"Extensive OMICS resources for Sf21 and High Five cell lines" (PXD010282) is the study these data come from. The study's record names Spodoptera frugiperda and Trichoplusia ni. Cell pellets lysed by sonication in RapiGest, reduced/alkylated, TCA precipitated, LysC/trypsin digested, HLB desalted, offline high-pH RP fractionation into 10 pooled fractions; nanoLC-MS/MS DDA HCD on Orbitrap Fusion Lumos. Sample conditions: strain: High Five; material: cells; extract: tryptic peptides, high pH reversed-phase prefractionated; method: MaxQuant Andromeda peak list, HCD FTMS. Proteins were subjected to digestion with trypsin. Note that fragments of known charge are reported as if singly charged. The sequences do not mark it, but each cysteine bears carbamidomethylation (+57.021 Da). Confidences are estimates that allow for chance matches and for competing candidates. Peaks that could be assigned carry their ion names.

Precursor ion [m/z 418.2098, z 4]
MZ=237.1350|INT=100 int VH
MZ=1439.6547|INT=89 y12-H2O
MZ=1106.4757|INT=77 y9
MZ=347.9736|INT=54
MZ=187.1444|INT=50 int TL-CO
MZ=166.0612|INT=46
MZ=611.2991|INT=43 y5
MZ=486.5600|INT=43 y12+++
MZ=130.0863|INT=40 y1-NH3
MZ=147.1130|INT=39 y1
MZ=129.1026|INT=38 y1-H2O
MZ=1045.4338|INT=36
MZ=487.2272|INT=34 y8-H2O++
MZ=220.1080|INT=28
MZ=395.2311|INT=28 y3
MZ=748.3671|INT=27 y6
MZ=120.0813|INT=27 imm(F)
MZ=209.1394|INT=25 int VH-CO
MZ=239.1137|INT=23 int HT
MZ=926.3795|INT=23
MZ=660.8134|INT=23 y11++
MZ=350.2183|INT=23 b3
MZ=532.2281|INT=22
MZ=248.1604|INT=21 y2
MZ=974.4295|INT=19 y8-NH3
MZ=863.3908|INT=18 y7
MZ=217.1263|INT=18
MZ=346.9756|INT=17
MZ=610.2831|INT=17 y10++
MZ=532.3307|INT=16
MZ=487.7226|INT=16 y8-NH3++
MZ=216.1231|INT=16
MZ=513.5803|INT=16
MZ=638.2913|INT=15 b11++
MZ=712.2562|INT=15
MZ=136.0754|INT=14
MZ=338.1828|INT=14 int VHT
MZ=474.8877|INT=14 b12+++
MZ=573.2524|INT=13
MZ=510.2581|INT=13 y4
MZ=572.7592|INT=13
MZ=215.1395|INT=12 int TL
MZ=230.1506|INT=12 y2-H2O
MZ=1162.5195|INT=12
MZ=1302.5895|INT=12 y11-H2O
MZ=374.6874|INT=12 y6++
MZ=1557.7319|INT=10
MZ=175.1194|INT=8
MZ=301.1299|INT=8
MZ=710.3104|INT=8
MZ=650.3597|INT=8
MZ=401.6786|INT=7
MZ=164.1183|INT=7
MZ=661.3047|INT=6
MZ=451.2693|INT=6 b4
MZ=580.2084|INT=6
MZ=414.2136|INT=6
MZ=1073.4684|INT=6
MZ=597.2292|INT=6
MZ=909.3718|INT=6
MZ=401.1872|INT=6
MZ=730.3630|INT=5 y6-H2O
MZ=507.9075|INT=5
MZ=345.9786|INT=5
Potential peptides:
- IVHTLDQDHTDFTK - confident
Elemental formula: C73H112N20O25; Explained intensity: 67%; Protein: Thiamin pyrophosphokinase 1 isoform X1 (LOC113500607, A0A7E5WAN9); Residues: 122-135; Taxon: Trichoplusia ni; Observed mass: 1668.810 Da